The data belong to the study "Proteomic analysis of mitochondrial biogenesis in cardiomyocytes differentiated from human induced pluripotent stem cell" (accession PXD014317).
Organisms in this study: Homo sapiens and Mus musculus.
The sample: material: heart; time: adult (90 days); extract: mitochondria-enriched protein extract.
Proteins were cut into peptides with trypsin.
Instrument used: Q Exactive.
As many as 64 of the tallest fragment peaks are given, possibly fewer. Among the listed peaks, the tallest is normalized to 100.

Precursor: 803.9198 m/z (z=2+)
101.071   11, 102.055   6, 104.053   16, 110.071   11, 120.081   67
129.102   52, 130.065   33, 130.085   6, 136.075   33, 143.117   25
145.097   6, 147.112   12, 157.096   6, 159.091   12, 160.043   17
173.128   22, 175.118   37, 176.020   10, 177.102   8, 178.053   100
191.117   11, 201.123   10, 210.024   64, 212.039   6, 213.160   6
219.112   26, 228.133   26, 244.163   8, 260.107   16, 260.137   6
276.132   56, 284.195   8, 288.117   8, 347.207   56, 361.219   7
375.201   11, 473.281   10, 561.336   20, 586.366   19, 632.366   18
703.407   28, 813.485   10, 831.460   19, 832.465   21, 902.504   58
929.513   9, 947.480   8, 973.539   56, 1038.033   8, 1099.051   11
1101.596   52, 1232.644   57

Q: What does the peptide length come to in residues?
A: Its length is 16 residues.

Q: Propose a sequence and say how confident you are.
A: {"FAGVMQAAQAASISVR": "high"}

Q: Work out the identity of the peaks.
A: {"175.118": "y1", "361.219": "y3", "561.336": "y5", "632.366": "y6", "703.407": "y7", "831.460": "y8", "902.504": "y9", "973.539": "y10", "1101.596": "y11", "1232.644": "y12", "219.112": "b2", "276.132": "b3", "375.201": "b4", "191.117": "a2", "347.207": "a4", "129.102": "int(GV-CO)", "157.096": "int(GV)", "173.128": "int(SI-CO)", "201.123": "int(SI)", "228.133": "int(AGV)", "260.107": "int(MQ)", "101.071": "imm. Q", "104.053": "imm. M", "120.081": "imm. F"}

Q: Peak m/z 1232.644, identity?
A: The ion at m/z 1232.644 is y12, corresponding to the last 12 residues (MQAAQAASISVR), charge 1+.